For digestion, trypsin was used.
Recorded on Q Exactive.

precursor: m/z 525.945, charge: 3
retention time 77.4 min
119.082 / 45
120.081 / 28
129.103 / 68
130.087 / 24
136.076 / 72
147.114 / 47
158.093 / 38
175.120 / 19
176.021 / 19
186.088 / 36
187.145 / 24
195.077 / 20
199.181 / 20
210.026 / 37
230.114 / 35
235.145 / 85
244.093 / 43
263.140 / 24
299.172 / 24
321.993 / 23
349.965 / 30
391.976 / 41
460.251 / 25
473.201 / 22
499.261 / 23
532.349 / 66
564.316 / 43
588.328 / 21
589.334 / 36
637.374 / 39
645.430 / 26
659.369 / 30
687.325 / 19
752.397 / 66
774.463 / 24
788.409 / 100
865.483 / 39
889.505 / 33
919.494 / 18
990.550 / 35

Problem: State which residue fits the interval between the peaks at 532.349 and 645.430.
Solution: The gap equals 113.081 and corresponds to leucine or isoleucine (L/I), which has a residue mass of 113.084.

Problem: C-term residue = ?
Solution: Lysine, K.

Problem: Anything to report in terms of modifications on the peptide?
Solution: No modification to report.

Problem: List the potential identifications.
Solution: TQDQLTDELGSLKK (confidence 99%)

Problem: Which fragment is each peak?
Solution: y1-18 = 129.103, y5 = 532.349, y1 = 147.114, y9 = 990.550, b2 = 230.114, y8 = 889.505, y6 = 645.430, y1-17 = 130.087, b4 = 473.201, b6 = 687.325

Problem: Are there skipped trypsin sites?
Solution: 1: after K13.

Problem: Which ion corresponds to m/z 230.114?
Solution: The peak at m/z 230.114 is assigned to b2, which represents the first 2 residues (TQ), charge 1+.

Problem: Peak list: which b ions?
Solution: b2, b4 and b6.

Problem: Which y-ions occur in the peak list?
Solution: y1, y5, y6, y8 and y9.